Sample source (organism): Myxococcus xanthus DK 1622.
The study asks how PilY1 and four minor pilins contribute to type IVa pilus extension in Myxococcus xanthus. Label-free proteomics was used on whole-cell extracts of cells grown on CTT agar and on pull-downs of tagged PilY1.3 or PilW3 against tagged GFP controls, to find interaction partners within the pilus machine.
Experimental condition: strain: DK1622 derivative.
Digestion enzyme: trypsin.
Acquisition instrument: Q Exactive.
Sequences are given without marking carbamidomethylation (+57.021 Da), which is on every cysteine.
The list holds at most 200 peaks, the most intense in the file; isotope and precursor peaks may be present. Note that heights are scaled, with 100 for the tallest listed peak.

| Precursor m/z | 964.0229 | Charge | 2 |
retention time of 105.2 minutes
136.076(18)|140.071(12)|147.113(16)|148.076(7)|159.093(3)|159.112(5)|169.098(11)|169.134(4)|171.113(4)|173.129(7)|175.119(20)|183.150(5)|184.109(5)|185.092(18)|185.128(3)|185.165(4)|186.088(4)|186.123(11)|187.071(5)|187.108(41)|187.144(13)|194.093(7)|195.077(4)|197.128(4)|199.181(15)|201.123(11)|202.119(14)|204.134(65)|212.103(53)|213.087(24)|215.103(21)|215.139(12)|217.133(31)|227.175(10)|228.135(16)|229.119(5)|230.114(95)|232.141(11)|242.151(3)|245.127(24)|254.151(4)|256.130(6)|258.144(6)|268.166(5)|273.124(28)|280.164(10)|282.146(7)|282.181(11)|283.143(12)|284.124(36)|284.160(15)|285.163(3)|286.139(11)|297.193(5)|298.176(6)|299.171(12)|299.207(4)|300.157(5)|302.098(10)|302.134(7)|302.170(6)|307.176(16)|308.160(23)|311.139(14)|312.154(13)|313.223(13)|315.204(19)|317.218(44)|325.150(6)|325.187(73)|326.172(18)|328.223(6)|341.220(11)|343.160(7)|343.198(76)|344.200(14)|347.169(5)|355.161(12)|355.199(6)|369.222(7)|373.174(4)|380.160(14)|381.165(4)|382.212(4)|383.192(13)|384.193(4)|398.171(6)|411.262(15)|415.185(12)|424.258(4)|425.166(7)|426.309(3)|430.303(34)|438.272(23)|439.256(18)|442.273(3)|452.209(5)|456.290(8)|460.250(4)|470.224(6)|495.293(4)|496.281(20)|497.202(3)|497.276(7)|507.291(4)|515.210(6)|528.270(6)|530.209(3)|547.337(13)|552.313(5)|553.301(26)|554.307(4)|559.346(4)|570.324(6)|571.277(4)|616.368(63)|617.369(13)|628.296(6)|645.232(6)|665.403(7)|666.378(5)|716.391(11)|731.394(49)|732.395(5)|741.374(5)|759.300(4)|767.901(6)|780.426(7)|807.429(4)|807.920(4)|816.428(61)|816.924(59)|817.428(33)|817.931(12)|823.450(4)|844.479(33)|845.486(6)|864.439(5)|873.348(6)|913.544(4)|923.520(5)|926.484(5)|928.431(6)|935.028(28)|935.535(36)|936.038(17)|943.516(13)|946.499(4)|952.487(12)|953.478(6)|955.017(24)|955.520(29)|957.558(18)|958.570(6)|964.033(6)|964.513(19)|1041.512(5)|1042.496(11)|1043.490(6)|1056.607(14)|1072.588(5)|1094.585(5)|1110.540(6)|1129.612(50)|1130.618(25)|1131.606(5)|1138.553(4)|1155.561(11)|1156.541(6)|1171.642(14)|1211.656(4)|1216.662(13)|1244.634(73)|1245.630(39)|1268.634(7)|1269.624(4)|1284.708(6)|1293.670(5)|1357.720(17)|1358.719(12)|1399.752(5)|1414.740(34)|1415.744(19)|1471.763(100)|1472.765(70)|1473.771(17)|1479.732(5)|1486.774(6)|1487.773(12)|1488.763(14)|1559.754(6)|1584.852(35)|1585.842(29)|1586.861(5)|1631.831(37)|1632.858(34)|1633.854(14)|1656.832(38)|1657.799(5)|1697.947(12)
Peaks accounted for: 147.11 = y1 +K | 204.13 = y2 +G | 317.22 = y3 +L | 430.30 = y4 +L | 559.35 = y5 +E | 616.37 = y6 +G | 731.39 = y7 +D | 844.48 = y8 +L | 957.56 = y9 +L | 1072.59 = y10 +D | 1129.61 = y11 +G | 1244.63 = y12 +N[Deamidated] | 1357.72 = y13 +I | 1414.74 = y14 +G | 1471.76 = y15 +G | 1584.85 = y16 +L | 1697.95 = y17 +L | 230.11 = b2 +QT | 343.20 = b3 +L | 570.32 = b6 +LGG | 186.12 = y2-H2O | 187.11 = y2-NH3 | 299.21 = y3-H2O | 212.10 = b2-H2O | 213.09 = b2-NH3 | 325.19 = b3-H2O | 326.17 = b3-NH3 | 438.27 = b4-H2O | 439.26 = b4-NH3 | 495.29 = b5-H2O | 496.28 = b5-NH3 | 552.31 = b6-H2O | 553.30 = b6-NH3 | 665.40 = b7-H2O | 666.38 = b7-NH3 | 780.43 = b8-H2O | 1293.67 = b13-H2O | 1479.73 = b15-H2O | 202.12 = a2 | 315.20 = a3 | 955.02 = parent-H2O²⁺ | 171.11 = int. LG | 187.07 = int. GE | 187.14 = int. TL-CO | 197.13 = int. TL-H2O | 199.18 = int. LL-CO | 201.12 = int. IN[Deamidated]-CO | 215.14 = int. TL | 227.18 = int. LL | 228.14 = int. LGG | 229.12 = int. IN[Deamidated] | 282.15 = int. GEL-H2O | 286.14 = int. GIN[Deamidated] | 300.16 = int. GEL | 302.10 = int. DGE | 328.22 = int. TLL | 341.22 = int. LLGG | 343.16 = int. GGIN[Deamidated] | 415.19 = int. LDGE | 344.20 = b3 iso1 | 554.31 = b6-NH3 iso1 | 617.37 = y6 iso1 | 732.40 = y7 iso1 | 845.49 = y8 iso1 | 955.52 = parent-H2O²⁺ iso1 | 1130.62 = y11 iso1 | 1245.63 = y12 iso1 | 1358.72 = y13 iso1 | 1415.74 = y14 iso1 | 1472.77 = y15 iso1 | 1473.77 = y15 iso2 | 1585.84 = y16 iso1
Match: QTLLGGIN[Deamidated]GDLLDGELLGK
Confidence: high, 99%
Calculated mass: 1926.0310 Da
Cleavages seen: 17 of 18
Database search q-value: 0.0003
From protein: AsmA family protein (MXAN_0182, Q1DFV8)
Location: 681-699
Protein's organism: Myxococcus xanthus
Measured neutral mass: 1926.031 Da
Order not shown by the fragments: Q1-T2